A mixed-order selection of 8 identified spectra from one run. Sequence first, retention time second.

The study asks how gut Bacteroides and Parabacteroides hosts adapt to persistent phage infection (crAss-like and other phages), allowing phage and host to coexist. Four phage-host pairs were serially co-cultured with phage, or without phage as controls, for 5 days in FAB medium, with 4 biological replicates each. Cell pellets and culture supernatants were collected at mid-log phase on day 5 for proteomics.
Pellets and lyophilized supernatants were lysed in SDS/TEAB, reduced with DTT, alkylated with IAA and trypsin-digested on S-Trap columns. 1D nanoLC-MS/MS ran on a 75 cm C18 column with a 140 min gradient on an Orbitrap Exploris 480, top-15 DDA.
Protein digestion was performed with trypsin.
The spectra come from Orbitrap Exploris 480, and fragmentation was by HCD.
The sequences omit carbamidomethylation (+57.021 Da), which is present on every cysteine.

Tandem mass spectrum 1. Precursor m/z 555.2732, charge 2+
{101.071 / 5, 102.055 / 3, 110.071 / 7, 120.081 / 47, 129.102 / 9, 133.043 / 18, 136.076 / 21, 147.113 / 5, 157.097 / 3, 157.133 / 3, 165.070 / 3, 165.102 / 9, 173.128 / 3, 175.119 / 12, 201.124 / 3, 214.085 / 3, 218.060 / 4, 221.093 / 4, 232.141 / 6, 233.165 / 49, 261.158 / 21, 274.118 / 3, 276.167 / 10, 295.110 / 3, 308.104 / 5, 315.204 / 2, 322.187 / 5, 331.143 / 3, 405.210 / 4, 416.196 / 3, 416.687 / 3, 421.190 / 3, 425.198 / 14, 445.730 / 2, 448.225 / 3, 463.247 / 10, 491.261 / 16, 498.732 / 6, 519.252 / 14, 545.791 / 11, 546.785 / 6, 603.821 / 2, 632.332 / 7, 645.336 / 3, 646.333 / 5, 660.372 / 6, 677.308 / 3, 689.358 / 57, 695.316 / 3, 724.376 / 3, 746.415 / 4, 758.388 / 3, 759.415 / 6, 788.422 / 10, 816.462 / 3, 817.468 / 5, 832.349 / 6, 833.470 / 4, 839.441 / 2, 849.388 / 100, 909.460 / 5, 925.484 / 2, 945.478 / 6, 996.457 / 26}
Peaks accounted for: y1 +R (175.119), y2 +T (276.167), y3 +E (405.210), y4 +N (519.252), y5 +L (632.332), y6 +G (689.358), y7 +C (849.388), y7^2 (425.198), y8 +F (996.457), y8^2 (498.732), b2 +IF (261.158), b3 +C (421.190), y7-H2O^2 (416.196), y7-NH3^2 (416.687), a2 (233.165), CG internal (218.060), FC internal (308.104), CGL internal (331.143), immonium E (102.055), immonium F (120.081), immonium C(cam) (133.043)
Candidate: IFCGLNETR [almost certain, 99%]
Eluted at 52.7 min

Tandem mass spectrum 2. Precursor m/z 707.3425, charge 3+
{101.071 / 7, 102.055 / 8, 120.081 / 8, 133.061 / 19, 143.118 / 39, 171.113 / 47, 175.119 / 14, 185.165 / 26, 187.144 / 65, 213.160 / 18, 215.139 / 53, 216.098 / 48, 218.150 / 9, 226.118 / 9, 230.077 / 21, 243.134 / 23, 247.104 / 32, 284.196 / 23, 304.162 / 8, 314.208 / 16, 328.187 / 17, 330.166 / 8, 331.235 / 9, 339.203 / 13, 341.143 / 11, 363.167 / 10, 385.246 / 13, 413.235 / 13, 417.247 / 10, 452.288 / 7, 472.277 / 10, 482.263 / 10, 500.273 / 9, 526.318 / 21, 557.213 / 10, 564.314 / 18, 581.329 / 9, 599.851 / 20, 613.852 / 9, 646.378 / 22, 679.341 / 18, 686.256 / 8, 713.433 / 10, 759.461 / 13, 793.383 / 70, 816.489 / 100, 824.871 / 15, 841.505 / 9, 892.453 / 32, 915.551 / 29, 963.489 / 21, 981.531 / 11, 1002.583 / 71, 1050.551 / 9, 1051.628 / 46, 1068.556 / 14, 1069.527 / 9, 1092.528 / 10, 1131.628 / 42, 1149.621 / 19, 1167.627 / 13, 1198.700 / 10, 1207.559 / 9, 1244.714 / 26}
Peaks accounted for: y1 +R (175.119), y2 +E (304.162), y3 +L (417.247), y4 +F (564.314), y5 +D (679.341), y6 +N (793.383), y7 +V (892.453), y8 +A (963.489), y9 +E (1092.528), y10 +D (1207.559), y14^2 (824.871), b2 +TI (215.139), b3 +V (314.208), b4 +A (385.246), b5 +S (472.277), a2 (187.144), PQD internal (341.143), immonium Q (101.071), immonium E (102.055), immonium F (120.081)
Candidate: TIVASPQDTDEAVNDFLER [almost certain, 99%]
Probable second peptide in the scan: AVLESVGITDVLAK/2 at m/z 707.91, with b2 (171.113), y2 (218.150), b3 (284.196), y3 (331.235), b5 (500.273), y6 (646.378), y7 (759.461), y9 (915.551), y10 (1002.583), y11 (1131.628), y12 (1244.714)
Eluted at 88.7 min

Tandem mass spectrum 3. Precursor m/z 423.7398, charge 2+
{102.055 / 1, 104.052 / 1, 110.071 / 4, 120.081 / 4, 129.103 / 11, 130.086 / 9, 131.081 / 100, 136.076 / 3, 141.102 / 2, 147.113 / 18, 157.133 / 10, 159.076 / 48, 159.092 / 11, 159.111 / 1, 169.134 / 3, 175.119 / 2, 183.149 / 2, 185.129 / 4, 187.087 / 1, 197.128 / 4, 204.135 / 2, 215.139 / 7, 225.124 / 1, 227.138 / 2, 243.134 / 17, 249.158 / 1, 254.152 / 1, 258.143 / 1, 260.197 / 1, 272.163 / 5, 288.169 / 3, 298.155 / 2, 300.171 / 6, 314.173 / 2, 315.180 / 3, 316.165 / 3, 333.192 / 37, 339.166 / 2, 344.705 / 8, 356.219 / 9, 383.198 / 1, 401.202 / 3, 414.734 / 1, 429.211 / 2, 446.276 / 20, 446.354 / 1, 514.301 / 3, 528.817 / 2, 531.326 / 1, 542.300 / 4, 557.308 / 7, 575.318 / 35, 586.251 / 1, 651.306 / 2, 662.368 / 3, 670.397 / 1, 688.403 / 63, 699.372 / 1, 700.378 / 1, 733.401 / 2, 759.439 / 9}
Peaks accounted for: y1 +K (147.113), y2 +W (333.192), y3 +I (446.276), y4 +E (575.318), y5 +L (688.403), y5^2 (344.705), y6 +A (759.439), b2 +SA (159.076), b3 +L (272.163), b4 +E (401.202), y1-H2O (129.103), y1-NH3 (130.086), y2-H2O (315.180), y2-NH3 (316.165), y4-H2O (557.308), y5-H2O (670.397), b3-H2O (254.152), a2 (131.081), prec-H2O^2 (414.734), AL-CO internal (157.133), AL internal (185.129), LE-CO internal (215.139), LE-H2O internal (225.124), LE internal (243.134), IW internal (300.171), ALE internal (314.173), LEI internal (356.219), EIW internal (429.211), LEIW internal (542.300), immonium E (102.055), immonium W (159.092)
Candidate: SALEIWK [almost certain, 99%]
Eluted at 65.6 min

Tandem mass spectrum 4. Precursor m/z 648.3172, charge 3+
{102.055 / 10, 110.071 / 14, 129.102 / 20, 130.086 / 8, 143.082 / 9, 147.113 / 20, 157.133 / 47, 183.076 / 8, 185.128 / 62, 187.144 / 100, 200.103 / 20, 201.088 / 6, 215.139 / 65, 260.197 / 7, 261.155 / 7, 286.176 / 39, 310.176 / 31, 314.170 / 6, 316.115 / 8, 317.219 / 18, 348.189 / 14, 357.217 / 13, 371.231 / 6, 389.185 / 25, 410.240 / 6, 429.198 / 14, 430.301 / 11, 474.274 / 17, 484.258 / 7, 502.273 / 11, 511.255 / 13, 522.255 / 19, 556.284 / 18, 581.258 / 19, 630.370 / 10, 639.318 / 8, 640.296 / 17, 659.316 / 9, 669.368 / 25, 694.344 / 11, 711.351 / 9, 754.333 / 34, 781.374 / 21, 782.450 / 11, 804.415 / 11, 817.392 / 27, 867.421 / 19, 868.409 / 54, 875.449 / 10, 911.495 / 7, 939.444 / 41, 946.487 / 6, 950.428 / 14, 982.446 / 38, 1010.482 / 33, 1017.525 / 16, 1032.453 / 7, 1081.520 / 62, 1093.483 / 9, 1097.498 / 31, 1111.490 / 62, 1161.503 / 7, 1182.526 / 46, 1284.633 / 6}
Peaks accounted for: y1 +K (147.113), y2 +Y (310.176), y4 +PD (522.255), y5 +H (659.316), y8 +NCV (1032.453), y9 +E (1161.503), y9^2 (581.258), y11^2 +II (694.344), b5 (556.284), b6 +I (669.368), b7 +I (782.450), b8 +E (911.495), b11 +NCV (1284.633), b12^2 +H (711.351), b14^2 +PD (817.392), y1-H2O (129.102), y1-NH3 (130.086), a1 (102.055), immonium H (110.071)
Candidate: ERAQAIIENCVHPDYK [almost certain, 98%]
Probable second peptide in the scan: IAEDLNEYSGGK/2 at m/z 648.31, with b2 (185.128), y3 (261.155), b3 (314.170), y4 (348.189), b4 (429.198), y6 (640.296), y7 (754.333), y8 (867.421), y9 (982.446), y10 (1111.490), y11 (1182.526)
Eluted at 49.0 min

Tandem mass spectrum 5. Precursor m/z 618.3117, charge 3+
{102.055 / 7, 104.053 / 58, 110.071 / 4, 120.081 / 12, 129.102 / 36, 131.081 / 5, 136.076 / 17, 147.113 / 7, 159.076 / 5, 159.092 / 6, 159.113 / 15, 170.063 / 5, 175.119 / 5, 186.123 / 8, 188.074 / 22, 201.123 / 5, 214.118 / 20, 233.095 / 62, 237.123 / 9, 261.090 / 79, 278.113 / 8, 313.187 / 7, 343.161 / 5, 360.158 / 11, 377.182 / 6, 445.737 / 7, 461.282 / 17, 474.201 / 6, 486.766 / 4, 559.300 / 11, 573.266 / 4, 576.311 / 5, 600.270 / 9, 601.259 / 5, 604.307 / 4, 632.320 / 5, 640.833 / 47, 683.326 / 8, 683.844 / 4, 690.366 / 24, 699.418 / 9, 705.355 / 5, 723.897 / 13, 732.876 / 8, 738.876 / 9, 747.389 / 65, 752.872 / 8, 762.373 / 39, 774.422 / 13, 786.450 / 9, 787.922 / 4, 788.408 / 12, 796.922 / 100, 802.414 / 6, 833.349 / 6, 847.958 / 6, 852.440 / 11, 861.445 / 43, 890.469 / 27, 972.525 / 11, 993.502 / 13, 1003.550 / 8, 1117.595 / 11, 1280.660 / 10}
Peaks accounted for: y1 +K (147.113), y4 +TGR (461.282), y5 +D (576.311), y6 +E (705.355), y7 +G (762.373), y8 +K (890.469), y8^2 (445.737), y9 +I (1003.550), y10 +N (1117.595), y10^2 (559.300), y11 +Y (1280.660), y11^2 (640.833), y12^2 +V (690.366), y13^2 +N (747.389), y14^2 +V (796.922), y15^2 +E (861.445), b2 +ME (261.090), b3 +V (360.158), b4 +N (474.201), b5 +V (573.266), y1-H2O (129.102), y11-NH3^2 (632.320), y13-NH3^2 (738.876), y14-H2O^2 (787.922), y14-NH3^2 (788.408), y15-H2O^2 (852.440), b7-NH3 (833.349), a2 (233.095), TG-CO internal (131.081), TG internal (159.076), KG internal (186.123), VN internal (214.118), YN internal (278.113), VNV internal (313.187), EVN internal (343.161), NVY internal (377.182), immonium E (102.055), immonium M (104.053), immonium Y (136.076)
Candidate: MEVNVYNIKGEDTGRK [almost certain, 99%]
Eluted at 47.0 min

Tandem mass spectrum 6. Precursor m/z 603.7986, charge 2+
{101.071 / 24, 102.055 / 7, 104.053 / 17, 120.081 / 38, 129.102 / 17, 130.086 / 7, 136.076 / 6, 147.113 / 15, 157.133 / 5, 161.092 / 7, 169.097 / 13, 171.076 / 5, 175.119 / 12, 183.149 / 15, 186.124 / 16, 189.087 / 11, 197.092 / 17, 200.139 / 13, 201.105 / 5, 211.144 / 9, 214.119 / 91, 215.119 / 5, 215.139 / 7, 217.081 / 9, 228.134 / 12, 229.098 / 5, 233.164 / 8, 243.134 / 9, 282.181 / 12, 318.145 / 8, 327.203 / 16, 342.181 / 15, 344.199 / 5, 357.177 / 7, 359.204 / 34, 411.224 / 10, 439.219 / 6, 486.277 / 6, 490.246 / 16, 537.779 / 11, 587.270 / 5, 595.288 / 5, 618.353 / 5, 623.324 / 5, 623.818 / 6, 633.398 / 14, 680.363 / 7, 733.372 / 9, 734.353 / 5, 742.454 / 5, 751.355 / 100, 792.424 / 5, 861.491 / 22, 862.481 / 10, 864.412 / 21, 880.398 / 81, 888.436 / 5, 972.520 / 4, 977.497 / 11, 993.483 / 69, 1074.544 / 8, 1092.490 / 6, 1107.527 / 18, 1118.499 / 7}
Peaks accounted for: y1 +R (175.119), y3 +PS (359.204), y4 +M (490.246), y6 +FN (751.355), y7 +E (880.398), y8 +L (993.483), y9 +N (1107.527), b2 +VN (214.119), b3 +L (327.203), y3-NH3 (342.181), b2-NH3 (197.092), b4-NH3 (439.219), a2 (186.124), prec-NH3^2 (595.288), NL-CO internal (200.139), MP-CO internal (201.105), LE-CO internal (215.139), NL internal (228.134), MP internal (229.098), LE internal (243.134), NLE internal (357.177), immonium E (102.055), immonium M (104.053), immonium F (120.081), b2 13C (215.119)
Candidate: VNLEFNMPSR [almost certain, 99%]
Eluted at 69.6 min

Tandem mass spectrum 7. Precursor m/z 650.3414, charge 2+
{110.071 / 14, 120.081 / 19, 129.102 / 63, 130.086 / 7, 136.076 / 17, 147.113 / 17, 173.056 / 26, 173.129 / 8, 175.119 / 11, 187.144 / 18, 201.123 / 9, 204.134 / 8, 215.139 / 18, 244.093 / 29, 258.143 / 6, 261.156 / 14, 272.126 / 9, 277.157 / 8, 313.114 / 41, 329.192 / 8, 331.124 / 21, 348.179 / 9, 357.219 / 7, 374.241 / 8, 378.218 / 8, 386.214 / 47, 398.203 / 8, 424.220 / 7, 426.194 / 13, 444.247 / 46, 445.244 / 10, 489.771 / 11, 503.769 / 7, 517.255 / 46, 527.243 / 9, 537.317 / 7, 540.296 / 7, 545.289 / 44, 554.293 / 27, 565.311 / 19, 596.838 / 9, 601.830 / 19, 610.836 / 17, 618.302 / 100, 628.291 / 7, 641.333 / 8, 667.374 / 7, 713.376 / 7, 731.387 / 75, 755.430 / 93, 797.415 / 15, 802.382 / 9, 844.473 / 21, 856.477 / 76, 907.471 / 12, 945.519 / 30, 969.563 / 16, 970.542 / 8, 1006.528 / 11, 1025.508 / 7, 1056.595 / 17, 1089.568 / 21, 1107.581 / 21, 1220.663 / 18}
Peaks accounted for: y1 +K (147.113), y4 +PAE (444.247), y5 +T (545.289), y7 +PI (755.430), y7^2 (378.218), y8 +T (856.477), y9 +I (969.563), y10 +S (1056.595), b2 +DG (173.056), b3 +A (244.093), b4 +S (331.124), y1-H2O (129.102), y1-NH3 (130.086), y2-H2O (258.143), b4-H2O (313.114), b5-H2O (426.194), b6-H2O (527.243), b11-H2O (1006.528), prec-H2O^2 (641.333)
Candidate: DGASITPITPAEK [almost certain, 99%]
Probable second peptide in the scan: LKDAHPGSTVTILTMGPGR/3 at m/z 651.02, with y1 (175.119), y3 (329.192), y4 (386.214), y5 (517.255), b5 (565.311), y6 (618.302), y7 (731.387), y8 (844.473), y9 (945.519), b11 (1107.581), b12 (1220.663)
Eluted at 58.5 min

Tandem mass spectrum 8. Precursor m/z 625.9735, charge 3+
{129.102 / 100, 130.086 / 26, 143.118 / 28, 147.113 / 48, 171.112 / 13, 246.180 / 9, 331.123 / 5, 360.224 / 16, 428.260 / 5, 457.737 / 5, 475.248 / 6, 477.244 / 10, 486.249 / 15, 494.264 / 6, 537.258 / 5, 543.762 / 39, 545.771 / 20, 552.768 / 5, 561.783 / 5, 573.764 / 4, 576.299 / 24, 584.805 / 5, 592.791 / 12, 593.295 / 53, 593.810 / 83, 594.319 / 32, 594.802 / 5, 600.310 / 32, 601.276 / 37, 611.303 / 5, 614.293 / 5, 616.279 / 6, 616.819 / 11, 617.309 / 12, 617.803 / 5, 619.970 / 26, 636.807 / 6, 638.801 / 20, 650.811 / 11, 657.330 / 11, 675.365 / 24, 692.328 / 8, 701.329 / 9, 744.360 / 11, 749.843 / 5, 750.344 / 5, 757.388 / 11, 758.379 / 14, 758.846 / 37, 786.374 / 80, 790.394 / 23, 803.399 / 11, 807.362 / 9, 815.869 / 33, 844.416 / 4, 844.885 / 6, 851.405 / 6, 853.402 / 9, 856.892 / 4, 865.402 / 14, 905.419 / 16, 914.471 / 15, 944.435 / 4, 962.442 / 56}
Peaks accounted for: y1 +K (147.113), y2 +V (246.180), y3 +N (360.224), y4 +D (475.248), y5 +T (576.299), y6 +V (675.365), y7 +D (790.394), y8 +D (905.419), y9 +G (962.442), y10^2 +K (545.771), y12^2 +GE (638.801), y16^2 (853.402), b2 +AV (171.112), b4 +TR (428.260), b6 +GD (600.310), b7 +G (657.330), b8 +E (786.374), b9 +K (914.471), b9^2 (457.737), b10^2 +G (486.249), b11^2 +D (543.762), b12^2 +D (601.276), b13^2 +V (650.811), b14^2 +T (701.329), b15^2 +D (758.846), b16^2 +N (815.869), b17^2 +V (865.402), y1-H2O (129.102), y1-NH3 (130.086), y9-H2O (944.435), y10-NH3^2 (537.258), y16-NH3^2 (844.885), b10-H2O^2 (477.244), b14-H2O^2 (692.328), b15-H2O^2 (749.843), b16-NH3^2 (807.362), b17-NH3^2 (856.892), a2 (143.118), a8 (758.379), prec-H2O^3 (619.970), TDN internal (331.123), b15-H2O^2 13C (750.344)
Candidate: AVTRGDGEKGDDVTDNVK [almost certain, 99%]
Eluted at 34.2 min